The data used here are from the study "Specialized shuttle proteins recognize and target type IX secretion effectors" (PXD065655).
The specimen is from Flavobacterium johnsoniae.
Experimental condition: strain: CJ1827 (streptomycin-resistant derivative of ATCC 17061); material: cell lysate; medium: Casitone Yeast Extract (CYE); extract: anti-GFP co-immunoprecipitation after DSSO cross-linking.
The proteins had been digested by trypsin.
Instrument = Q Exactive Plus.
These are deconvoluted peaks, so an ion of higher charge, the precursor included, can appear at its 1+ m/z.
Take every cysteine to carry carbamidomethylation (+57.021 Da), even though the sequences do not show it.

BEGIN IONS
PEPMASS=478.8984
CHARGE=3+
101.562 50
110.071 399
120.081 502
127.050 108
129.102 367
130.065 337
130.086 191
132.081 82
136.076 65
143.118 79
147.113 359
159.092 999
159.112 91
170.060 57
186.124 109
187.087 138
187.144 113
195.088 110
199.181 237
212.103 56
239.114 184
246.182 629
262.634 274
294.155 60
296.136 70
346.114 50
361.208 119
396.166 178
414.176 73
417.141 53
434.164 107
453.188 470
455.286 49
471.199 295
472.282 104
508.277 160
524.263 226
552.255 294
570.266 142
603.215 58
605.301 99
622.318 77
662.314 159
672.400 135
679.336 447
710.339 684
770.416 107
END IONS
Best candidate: EFHGVWGNFDVK
Certainty: confident, 99%
PTMs: none
Formula: C68H91N17O18
Calculated monoisotopic mass: 1433.6728 Da
Bonds covered: 9 of 11
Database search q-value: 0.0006
Residues the ladder does not order: E1-H3
Annotated peaks:
159.092,imm W
246.182,y2
120.081,imm F
453.188,b4-H2O
679.336,y6
110.071,imm H
129.102,y1-H2O
147.113,y1
471.199,b4
552.255,b5-H2O
130.086,y1-NH3
396.166,b3-H2O
508.277,y4
662.314,y6-NH3
570.266,b5
361.208,y3
195.088,internal HG
434.164,internal GNFD
622.318,y5
414.176,b3
294.155,internal HGV